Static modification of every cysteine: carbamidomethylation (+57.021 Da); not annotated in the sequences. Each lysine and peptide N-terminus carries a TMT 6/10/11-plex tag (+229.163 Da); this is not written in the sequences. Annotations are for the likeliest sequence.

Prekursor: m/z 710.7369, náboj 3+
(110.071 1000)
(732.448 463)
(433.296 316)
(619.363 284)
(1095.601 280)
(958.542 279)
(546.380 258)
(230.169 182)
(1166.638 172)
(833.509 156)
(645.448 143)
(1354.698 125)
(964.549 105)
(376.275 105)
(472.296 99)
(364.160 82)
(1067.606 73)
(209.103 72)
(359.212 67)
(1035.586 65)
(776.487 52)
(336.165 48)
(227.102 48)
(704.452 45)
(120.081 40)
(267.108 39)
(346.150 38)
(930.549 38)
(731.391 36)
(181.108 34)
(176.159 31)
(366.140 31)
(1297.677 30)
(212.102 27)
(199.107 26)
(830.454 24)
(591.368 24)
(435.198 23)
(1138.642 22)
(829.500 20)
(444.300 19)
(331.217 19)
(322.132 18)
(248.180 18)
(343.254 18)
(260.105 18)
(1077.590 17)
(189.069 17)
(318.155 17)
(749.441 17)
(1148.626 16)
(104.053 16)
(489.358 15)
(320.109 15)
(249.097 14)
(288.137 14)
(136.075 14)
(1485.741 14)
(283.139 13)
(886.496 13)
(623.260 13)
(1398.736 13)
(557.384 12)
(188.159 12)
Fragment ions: imm(M) at 104.053, imm(H) at 110.071, imm(F) at 120.081, int(HA-CO) at 181.108, int(MG) at 189.069, int(PE-CO) at 199.107, int(HA) at 209.103, int(PE) at 227.102, intact tag at 230.169, int(EH-H2O) at 249.097, int(AMG) at 260.105, int(EH) at 267.108, int(GMV) at 288.137, int(MGM) at 320.109, a1 at 331.217, int(PEH-H2O) at 346.150, b1 at 359.212, int(PEH) at 364.160, y1 at 376.275, y2 at 433.296, int(PEHA) at 435.198, a2 at 444.300, b2 at 472.296, y3 at 546.380, a3 at 591.368, b3 at 619.363, int(PEHAMG) at 623.260, y4 at 645.448, a4 at 704.452, b4 at 732.448, y5 at 776.487, b5 at 829.500, y6 at 833.509, y14++ at 886.496, a6 at 930.549, b6 at 958.542, y7 at 964.549, y8 at 1035.586, a7 at 1067.606, b7-H2O at 1077.590, b7 at 1095.601, a8 at 1138.642, b8-H2O at 1148.626, b8 at 1166.638, b9 at 1297.677, b10 at 1354.698, y11 at 1398.736, b11 at 1485.741
Rank 1: EIFIPEHAMGMVIGK (prob. 99%)
Modified residues: only the fixed ones; Formula: C92[13C]8H162N20[15N]2O24S2; Calculated monoisotopic mass: 2129.1783 Da; Precursor mass error: +5.0 ppm; Cleavages seen: 14 of 14; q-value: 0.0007; Protein: K Homology domain-containing protein (NEMVEDRAFT_v1g206778, A7S4Q8); Protein positions: 13-27; Neutral mass: 2129.189 Da; Order not fixed by the main ion series: none

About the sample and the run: The sample derives from Nematostella vectensis. Recorded for this sample: material: decellularized mesoglea (extracellular matrix). The enzyme used for digestion was trypsin. Instrument | Q Exactive.